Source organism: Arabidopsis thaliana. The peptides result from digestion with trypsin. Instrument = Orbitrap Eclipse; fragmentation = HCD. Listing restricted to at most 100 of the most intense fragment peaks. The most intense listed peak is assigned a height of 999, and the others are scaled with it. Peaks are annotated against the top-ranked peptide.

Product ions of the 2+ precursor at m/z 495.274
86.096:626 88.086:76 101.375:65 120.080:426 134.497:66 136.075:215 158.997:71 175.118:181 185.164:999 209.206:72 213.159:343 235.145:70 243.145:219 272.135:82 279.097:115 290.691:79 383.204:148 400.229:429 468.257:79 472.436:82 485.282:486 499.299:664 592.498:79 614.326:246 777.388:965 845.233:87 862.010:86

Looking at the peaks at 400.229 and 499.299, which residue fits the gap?
The gap equals 99.070 and corresponds to valine (V), which has a residue mass of 99.068.

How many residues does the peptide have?
9 residues in total.

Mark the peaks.
y(1) +R at 175.118; y(4) +PGA at 400.229; y(5) +V at 499.299; y(6) +D at 614.326; y(7) +Y at 777.388; b(2) +LV at 213.159; y(4)-NH3 at 383.204; a(2) at 185.164; internal YD at 279.097; imm(L/I) at 86.096; imm(Y) at 136.075

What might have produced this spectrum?
LVYDVPGAR
Estimated confidence: 0.99
Close rivals: n/a

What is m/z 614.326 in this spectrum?
The peak at m/z 614.326 is y(6): the last 6 residues (DVPGAR), charge 1+.

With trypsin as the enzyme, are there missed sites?
None.

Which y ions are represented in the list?
y1, y4, y5, y6 and y7.

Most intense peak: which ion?
mz=185.164; ion=a(2); description=the first 2 residues (LV), charge 1+, minus CO